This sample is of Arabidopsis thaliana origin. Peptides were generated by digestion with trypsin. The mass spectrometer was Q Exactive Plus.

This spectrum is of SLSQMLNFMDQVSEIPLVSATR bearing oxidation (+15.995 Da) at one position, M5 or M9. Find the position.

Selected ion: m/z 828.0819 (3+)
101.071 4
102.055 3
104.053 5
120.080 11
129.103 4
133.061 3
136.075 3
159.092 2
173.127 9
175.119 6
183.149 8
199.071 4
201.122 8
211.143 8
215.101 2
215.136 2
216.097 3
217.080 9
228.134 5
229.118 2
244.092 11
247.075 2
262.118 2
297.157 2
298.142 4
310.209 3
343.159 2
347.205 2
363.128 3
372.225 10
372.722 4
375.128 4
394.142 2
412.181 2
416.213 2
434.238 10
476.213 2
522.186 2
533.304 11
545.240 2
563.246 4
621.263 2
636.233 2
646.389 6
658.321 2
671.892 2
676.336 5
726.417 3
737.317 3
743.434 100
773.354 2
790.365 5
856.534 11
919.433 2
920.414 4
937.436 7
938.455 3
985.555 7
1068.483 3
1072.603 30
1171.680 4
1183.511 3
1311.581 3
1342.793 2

The peptide is SLSQM(+15.99)LNFMDQVSEIPLVSATR; the site is M5. The fragment evidence, b6 at 676.336, b7 at 790.365 and b8 at 937.436, agrees with M5 but not with M9.

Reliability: 0.99
Peak annotations: 175.119 -> y1; 347.205 -> y3; 434.238 -> y4; 533.304 -> y5; 646.389 -> y6; 743.434 -> y7; 372.225 -> y7^2+; 856.534 -> y8; 985.555 -> y9; 1072.603 -> y10; 1171.680 -> y11; 201.122 -> b2; 416.213 -> b4; 563.246 -> b5; 676.336 -> b6; 790.365 -> b7; 937.436 -> b8; 1068.483 -> b9; 1183.511 -> b10; 1311.581 -> b11; 726.417 -> y7-NH3; 545.240 -> b5-H2O; 658.321 -> b6-H2O; 773.354 -> b7-NH3; 919.433 -> b8-H2O; 920.414 -> b8-NH3; 173.127 -> a2; 183.149 -> int. IP-CO; 199.071 -> int. SE-H2O; 211.143 -> int. IP; 216.097 -> int. SQ; 217.080 -> int. SE; 228.134 -> int. LN; 244.092 -> int. DQ; 247.075 -> int. MD; 262.118 -> int. NF; 343.159 -> int. DQV; 394.142 -> int. FMD; 101.071 -> Imm-Q; 102.055 -> Imm-E; 104.053 -> Imm-M; 120.080 -> Imm-F